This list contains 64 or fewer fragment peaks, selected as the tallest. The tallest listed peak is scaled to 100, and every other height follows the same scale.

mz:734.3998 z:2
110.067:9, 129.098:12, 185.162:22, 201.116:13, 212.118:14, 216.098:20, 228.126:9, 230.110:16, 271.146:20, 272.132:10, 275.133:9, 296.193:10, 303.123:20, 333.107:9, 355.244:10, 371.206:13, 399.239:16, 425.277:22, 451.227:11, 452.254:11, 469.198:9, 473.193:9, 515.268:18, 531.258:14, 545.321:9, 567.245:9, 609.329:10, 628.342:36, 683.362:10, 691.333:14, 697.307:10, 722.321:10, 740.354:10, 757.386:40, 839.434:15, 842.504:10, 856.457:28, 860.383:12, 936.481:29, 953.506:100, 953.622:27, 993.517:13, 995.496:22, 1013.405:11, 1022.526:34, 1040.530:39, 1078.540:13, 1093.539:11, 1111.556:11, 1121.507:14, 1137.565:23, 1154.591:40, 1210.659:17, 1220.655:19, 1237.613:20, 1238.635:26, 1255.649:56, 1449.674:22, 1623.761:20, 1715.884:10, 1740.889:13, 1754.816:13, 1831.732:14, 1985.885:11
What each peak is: {"953.506": "b9", "1255.649": "y11", "757.386": "y6", "1154.591": "y10", "1040.530": "y9", "628.342": "y5", "1022.526": "y9-H2O", "936.481": "b9-NH3", "856.457": "y7", "1238.635": "b11", "1137.565": "y10-NH3", "185.162": "a2", "1237.613": "y11-H2O", "216.098": "int. TN", "1220.655": "b11-H2O", "515.268": "b5", "1210.659": "a11", "230.110": "y2", "399.239": "int. ELR", "839.434": "y7-NH3", "740.354": "y6-NH3", "296.193": "b3-H2O"}
Candidate peptides: {"VLTNSPVELREPN": 0.99}
Modifications: none
Precursor mass error: +8.3 ppm
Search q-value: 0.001
Protein match: HLA class II histocompatibility antigen, DR alpha chain (HLA-DRA, P01903)
Location: 116-128
Species: Homo sapiens

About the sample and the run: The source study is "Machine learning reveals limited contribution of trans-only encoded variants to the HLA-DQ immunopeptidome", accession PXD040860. In terms of species, the sample is from Homo sapiens. Experimental condition: run type: fraction series; strain: IHW09013; material: HLA-homozygous B lymphoblastoid cells; medium: RPMI with 15% fetal bovine serum and sodium pyruvate; extract: HLA-DQ-bound peptides (SPVL3 antibody affinity eluate); fraction: RP-HPLC fraction 19. The peptides went into the measurement without being digested by a protease. Acquisition instrument: TripleTOF 5600.